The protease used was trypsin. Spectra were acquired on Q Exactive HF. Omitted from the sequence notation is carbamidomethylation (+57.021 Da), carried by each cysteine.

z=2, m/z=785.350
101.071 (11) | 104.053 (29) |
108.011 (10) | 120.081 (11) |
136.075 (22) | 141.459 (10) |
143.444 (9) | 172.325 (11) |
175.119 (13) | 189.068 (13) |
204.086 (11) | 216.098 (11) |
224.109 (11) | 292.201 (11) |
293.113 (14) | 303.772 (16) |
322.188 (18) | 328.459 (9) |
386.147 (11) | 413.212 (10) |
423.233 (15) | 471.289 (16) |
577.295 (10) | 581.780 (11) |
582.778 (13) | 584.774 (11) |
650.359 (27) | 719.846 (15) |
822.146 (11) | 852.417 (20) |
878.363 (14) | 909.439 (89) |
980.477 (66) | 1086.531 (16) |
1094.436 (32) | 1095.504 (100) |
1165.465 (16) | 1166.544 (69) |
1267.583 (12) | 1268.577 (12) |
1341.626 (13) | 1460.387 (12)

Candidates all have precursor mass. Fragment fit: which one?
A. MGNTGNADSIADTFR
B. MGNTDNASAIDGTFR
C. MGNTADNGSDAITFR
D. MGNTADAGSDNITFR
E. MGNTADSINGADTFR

Select D (MGNTADAGSDNITFR).

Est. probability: 0.99
Fragment ions: y1 = 175.12; y2 = 322.19; y3 = 423.23; y5 = 650.36; y7 = 852.42; y8 = 909.44; y9 = 980.48; y10 = 1095.50; y11 = 1166.54; y12 = 1267.58; b2 = 189.07; b4-H2O = 386.15; internal NT = 216.10; imm M = 104.05; imm F = 120.08; y12 M+1 = 1268.58